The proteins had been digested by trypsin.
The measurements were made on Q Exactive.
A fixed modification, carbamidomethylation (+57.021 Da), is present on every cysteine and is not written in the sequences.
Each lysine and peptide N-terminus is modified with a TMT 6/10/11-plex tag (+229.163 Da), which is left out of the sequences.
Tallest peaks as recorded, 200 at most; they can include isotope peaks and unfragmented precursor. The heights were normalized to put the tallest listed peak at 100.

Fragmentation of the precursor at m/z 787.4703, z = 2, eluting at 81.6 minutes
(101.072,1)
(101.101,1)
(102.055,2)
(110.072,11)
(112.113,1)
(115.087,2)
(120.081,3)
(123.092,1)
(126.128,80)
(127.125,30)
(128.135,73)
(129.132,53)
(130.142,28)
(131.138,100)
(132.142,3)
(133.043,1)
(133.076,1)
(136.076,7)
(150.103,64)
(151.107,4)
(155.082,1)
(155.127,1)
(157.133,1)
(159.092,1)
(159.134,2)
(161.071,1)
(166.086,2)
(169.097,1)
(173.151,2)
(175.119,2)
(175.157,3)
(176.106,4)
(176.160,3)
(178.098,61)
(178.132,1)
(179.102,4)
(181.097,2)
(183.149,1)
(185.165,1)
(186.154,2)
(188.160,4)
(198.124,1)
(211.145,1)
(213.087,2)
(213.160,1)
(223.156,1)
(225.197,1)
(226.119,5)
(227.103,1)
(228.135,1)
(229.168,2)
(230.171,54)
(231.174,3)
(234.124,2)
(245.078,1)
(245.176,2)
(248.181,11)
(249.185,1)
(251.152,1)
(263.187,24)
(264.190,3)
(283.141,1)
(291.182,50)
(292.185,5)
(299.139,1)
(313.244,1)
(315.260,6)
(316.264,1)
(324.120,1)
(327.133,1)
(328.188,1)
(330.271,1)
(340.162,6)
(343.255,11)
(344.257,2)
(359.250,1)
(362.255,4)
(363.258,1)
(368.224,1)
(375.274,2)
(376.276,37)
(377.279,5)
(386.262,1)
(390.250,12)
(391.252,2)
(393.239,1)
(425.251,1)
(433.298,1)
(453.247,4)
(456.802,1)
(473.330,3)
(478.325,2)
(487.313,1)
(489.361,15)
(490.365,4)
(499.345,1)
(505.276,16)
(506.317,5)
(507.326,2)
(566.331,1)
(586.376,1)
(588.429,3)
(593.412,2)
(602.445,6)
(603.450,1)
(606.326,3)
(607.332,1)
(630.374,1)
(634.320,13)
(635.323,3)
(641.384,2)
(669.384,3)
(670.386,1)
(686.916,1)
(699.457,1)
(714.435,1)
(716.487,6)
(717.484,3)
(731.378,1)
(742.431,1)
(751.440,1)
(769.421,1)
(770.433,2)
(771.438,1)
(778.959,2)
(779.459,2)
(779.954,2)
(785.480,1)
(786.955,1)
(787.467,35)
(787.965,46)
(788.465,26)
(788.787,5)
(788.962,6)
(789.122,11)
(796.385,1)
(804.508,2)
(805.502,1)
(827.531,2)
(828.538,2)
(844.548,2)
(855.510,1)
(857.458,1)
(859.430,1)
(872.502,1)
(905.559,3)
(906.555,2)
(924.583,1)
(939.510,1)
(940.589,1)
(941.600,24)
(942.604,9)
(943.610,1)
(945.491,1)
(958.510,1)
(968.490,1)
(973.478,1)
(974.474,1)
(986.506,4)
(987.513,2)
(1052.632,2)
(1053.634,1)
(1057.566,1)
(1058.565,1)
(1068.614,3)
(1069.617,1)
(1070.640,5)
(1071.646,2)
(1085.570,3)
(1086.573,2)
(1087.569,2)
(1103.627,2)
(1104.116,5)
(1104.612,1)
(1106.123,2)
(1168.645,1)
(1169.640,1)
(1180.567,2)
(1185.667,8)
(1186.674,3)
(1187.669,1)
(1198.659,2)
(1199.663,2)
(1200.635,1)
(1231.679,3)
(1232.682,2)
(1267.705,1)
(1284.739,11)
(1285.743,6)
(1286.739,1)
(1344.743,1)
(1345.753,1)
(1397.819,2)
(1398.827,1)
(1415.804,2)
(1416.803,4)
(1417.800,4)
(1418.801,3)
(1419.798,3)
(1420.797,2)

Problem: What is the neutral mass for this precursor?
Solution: It is 1572.926 Da, since (m/z − 1.00728) × 2 gives that value.

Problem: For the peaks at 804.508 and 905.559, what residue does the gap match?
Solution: Observed difference: 101.051. Matching residue: threonine (T). Residue mass: 101.048.

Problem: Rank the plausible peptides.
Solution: LYYTSEVIK
Assignment confidence: very strong, 99%

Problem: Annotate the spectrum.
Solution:
376.28  y1
489.36  y2
588.43  y3
804.51  y5
905.56  y6
1068.61  y7
1231.68  y8
343.26  b1
506.32  b2
669.38  b3
770.43  b4
857.46  b5
986.51  b6
1085.57  b7
1198.66  b8
359.25  y1-NH3
699.46  y4-H2O
968.49  b6-H2O
315.26  a1
478.33  a2
641.38  a3
742.43  a4
958.51  a6
778.96  p-NH3++
787.47  p++
102.06  imm. E
136.08  imm. Y
230.17  intact tag
126.13  tag reporter
127.13  tag reporter
128.14  tag reporter
129.13  tag reporter
130.14  tag reporter
131.14  tag reporter
132.14  tag reporter 13C
231.17  intact tag 13C
316.26  a1 13C
344.26  b1 13C
377.28  y1 13C
490.37  y2 13C
670.39  b3 13C
771.44  b4 13C
779.46  p-NH3++ 13C
779.95  p-NH3++ 13C2
787.97  p++ 13C
788.47  p++ 13C2
788.96  p++ 13C3
906.56  y6 13C
987.51  b6 13C
1069.62  y7 13C
1086.57  b7 13C
1087.57  b7 13C2
1199.66  b8 13C
1232.68  y8 13C

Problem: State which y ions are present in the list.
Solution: y1, y2, y3, y5, y6, y7 and y8.

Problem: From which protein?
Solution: Complement C1r subcomponent (C1R, A0A3Q1MGP1), residues 314 to 322.

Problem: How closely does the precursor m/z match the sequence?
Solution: The calculated value is m/z 787.4657, and the resulting error is +5.8 ppm.

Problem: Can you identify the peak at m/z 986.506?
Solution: What appears at m/z 986.506 is b6, namely the first 6 residues (LYYTSE), charge 1+.